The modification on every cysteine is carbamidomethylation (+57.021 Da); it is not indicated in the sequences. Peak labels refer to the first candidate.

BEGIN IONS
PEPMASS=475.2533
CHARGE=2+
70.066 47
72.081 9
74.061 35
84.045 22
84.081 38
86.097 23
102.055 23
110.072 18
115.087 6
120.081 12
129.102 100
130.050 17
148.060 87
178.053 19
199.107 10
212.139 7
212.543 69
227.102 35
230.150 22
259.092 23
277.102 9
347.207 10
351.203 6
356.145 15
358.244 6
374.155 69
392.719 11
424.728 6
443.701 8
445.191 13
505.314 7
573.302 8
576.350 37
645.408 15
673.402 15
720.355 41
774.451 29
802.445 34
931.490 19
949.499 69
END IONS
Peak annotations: y1 (148.060), y2 (277.102), y3 (374.155), b3 (347.207), b5 (576.350), b6 (673.402), b7 (802.445), y1-H2O (130.050), y2-H2O (259.092), y3-H2O (356.145), b7-H2O++ (392.719), a6 (645.408), a7 (774.451), precursor (949.499), imm P (70.066), imm T (74.061), imm E-H2O (84.045), imm K-NH3 (84.081), imm E (102.055), imm F (120.081)
Putative IDs:
1. KAFTKPEE [0.85]
2. TKRSLSEE [0.10]
Formula: C43H68N10O14
Species: Homo sapiens
Cleavage: one end was not made by the enzyme
Order not fixed by the main ion series: K1-F3, T4-K5

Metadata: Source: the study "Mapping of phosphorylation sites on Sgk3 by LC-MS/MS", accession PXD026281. The material is from Homo sapiens. The sample: strain: Sf9 insect cells (expression host); material: purified recombinant Sgk3 protein; extract: GluC digest. The enzyme used for digestion was Glu-C. The spectra were recorded on Q Exactive. Fragments with a clear isotope pattern were recalculated as singly charged ions.